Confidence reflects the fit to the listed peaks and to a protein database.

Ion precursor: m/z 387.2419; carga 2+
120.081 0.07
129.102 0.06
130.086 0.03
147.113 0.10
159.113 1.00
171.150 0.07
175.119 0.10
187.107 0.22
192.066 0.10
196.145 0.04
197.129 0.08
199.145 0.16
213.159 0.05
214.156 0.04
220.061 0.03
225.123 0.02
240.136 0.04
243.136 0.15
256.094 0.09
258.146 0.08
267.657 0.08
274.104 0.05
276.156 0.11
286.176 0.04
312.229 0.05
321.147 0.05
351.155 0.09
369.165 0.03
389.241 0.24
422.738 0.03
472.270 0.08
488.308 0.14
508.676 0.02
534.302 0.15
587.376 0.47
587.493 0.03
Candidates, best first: {"SVVVLEK": 0.99}
Modified residues: none | Formula: C35H64N8O11 | Precursor mass error: -0.3 ppm | Explained intensity: 71% | Bonds covered: 5 of 6 | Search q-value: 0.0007 | Neutral mass: 772.469 Da | Residues the ladder does not order: S1-V2
Ions assigned:
* 159.113 = a2+
* 587.376 = y5+
* 389.241 = y3+
* 187.107 = b2+
* 199.145 = internal VV
* 243.136 = internal LE
* 488.308 = y4+
* 276.156 = y2+
* 147.113 = y1+
* 258.146 = y2-H2O+
* 171.150 = internal VV-CO
* 129.102 = y1-H2O+
* 312.229 = internal VVL
* 213.159 = internal VL
* 286.176 = b3+
* 130.086 = y1-NH3+
* 225.123 = internal LE-H2O

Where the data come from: Species listed for the study: Lathyrus oleraceus and Aspergillus oryzae RIB40. Recorded for this sample: material: aqueous extract of colonized pea; time: 7 days; medium: whole yellow pea (solid-state fermentation). Cleaved with trypsin. What were the spectra measured on? Orbitrap Exploris 480.